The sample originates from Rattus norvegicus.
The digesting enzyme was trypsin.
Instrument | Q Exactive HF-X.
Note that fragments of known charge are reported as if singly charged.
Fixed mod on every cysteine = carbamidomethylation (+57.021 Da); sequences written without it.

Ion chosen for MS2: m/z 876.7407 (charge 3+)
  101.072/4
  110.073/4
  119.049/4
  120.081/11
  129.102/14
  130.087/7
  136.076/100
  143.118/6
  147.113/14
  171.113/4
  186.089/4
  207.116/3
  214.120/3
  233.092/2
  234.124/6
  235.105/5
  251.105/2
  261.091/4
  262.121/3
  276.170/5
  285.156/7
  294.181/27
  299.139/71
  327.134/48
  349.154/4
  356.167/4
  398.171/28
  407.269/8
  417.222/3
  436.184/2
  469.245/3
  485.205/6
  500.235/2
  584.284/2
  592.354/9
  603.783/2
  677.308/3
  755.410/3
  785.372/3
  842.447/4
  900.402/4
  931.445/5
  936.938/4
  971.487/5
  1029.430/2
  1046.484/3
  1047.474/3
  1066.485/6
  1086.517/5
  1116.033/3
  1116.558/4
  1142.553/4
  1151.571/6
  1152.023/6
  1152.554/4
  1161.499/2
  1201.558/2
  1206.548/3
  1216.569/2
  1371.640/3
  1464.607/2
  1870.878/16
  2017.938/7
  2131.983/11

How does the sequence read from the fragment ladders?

Precursor m/z 876.7407, charge 3+, neutral mass 2627.200 Da.

Take water plus a proton (19.018) as the start and read the y series from the C-terminus:
y1 147.113: +128.095 = K
y2 294.181: +147.068 = F
y3 407.269: +113.088 = L/I
y5 592.354: +185.085 = a gap that could be A + N, or G + Q
y6 755.410: +163.056 = Y
y7 842.447: +87.037 = S
y8 971.487: +129.040 = E
y9 1086.517: +115.030 = D
y10 1201.558: +115.041 = D
y ion 1870.878: +669.320 = a gap (residues unknown)
y ion 2017.938: +147.060 = F
y ion 2131.983: +114.045 = N
From the end of the y ladder to the whole peptide (MH+): 496.22 = a gap (residues unknown)

The b ladder begins at 1.007 (a proton) and is read from the N-terminus:
b2 327.134: +326.127 = a mass that would fit Y + Y
b3 398.171: +71.037 = A
b ion 1142.553: +744.382 = a gap (residues unknown)

Between the cleavages of b 398.171 and y 2131.983, by the precursor mass: 99.06 = V
Between the cleavages of b 1142.553 and y 1870.878, by the precursor mass: 384.22 = a gap (residues unknown)
Between the cleavages of b 1142.553 and y 1201.558, by the precursor mass: 285.10 = a gap (residues unknown)

Reading, N- to C-terminus: <326.127>AVNF<384.22><285.10>DDESY<185.085>LFK (unresolved stretches are given as masses). Any L could be I.

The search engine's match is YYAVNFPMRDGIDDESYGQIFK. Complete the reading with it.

YY accounts for the 326.127 gap (calc. 326.127).
PMR accounts for the 384.22 gap (calc. 384.194).
DGI accounts for the 285.10 gap (calc. 285.132).
GQ accounts for the 185.085 gap (calc. 185.080).
The peptide's calculated mass is 2627.200 Da.

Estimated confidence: firm, 99%
Fragment assignments: imm Q 101.072; imm F 120.081; y1-H2O 129.102; y1-NH3 130.087; imm Y 136.076; internal-AV-CO 143.118; y1 147.113; internal-AV 171.113; internal-GQ 186.089; internal-VN 214.120; internal-SY-H2O 233.092; internal-NF-CO 234.124; internal-SY 251.105; internal-NF 262.121; y2-H2O 276.170; internal-AVN 285.156; y2 294.181; a2 299.139; b2 327.134; internal-YGQ 349.154; b3 398.171; y3 407.269; internal-SYGQ 436.184; y5 592.354; y12-H2O++ 677.308; y6 755.410; y7 842.447; y8 971.487; y18++ 1066.485; y9 1086.517; y19++ 1116.033; b9 1142.553; y10 1201.558; y12 1371.640; y16 1870.878; y17 2017.938; y18 2131.983